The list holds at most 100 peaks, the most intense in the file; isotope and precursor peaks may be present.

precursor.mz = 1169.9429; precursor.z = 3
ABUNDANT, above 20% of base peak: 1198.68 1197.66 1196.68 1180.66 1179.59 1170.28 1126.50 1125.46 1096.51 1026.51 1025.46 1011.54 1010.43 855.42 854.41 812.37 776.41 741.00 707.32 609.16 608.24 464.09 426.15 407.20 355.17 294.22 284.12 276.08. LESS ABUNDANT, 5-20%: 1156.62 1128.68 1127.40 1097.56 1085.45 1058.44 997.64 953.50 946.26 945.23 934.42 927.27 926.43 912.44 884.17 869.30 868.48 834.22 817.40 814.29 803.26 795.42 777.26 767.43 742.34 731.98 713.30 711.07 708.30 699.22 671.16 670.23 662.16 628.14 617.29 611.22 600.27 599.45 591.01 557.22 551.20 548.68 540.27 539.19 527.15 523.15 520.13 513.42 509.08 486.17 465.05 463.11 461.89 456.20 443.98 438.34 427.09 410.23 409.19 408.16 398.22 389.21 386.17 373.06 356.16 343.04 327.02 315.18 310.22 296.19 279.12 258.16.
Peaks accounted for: y2 +FK (294.22), y3 +I (407.20), y4 +G (464.09), y5 +S (551.20), y6 +G (608.24), y7 +V (707.32), y8 +F (854.41), y9 +V (953.50), y10 +G (1010.43), y11 +D (1125.46), y12 +A (1196.68), b3 +LPV (310.22), b4 +V (409.19), b5 +N (523.15), b6 +F (670.23), b8 +AA (812.37), b9 +G (869.30), b10 +G (926.43), b11 +V (1025.46), b12 +A (1096.51), b13 +T (1197.66), b17++ (776.41), b19++ +AL (868.48), y3-H2O (389.21), b8-NH3 (795.42), a7 (713.30), y2-H2O or y5++ (276.08), b13-H2O or y12-NH3 (1179.59), y3 M+1 (408.16), y4 M+1 (465.05), y6 M+1 (609.16), b6 M+1 (671.16), y7 M+1 (708.30), y8 M+1 (855.42), b10 M+1 (927.27), y10 M+1 (1011.54), b12 M+1 (1097.56), y11 M+1 (1126.50), b13 M+1 (1198.68)
Shortlist:
1) LPVVNFAAGGVATPADAALMM[Oxidation]QLGADGVFVGSGIFK (uncertain, 55%)
2) LPVVNFAAGGVATPADAALM[Oxidation]MQLGADGVFVGSGIFK (uncertain, 40%)
Positional isomers that this scan does not fully resolve.
Protein: Pyridoxal 5'-phosphate synthase subunit PdxS (pdxS, P37527); Observed mass: 3506.807 Da

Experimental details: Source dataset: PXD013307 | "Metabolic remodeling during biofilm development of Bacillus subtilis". Sample source (organism): Bacillus subtilis subsp. subtilis NCIB 3610 = ATCC 6051 = DSM 10. The sample was digested using trypsin. The data were collected using HCD fragmentation. Fragment masses are of low resolution, good to about 0.5 m/z.